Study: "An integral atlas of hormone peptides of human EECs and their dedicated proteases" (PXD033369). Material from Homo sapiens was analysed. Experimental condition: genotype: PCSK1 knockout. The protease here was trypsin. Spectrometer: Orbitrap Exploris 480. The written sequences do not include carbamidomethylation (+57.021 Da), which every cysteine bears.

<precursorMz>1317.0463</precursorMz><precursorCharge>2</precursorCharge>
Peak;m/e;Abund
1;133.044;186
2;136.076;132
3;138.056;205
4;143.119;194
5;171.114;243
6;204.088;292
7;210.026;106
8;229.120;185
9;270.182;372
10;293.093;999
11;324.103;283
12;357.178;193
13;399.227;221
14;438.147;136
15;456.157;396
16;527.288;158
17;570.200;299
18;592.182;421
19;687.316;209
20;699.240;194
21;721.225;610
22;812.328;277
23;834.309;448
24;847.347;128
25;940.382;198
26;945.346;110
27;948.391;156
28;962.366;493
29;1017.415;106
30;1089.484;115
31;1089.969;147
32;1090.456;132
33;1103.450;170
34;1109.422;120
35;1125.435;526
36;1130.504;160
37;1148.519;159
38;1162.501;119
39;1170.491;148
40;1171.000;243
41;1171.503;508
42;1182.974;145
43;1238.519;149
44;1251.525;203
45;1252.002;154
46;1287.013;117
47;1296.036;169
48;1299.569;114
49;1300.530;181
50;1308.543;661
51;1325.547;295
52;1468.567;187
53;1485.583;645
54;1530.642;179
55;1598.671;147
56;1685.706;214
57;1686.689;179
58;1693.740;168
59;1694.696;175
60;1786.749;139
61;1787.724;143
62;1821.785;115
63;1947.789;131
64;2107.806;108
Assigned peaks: nothing assigned
Top candidate: unknown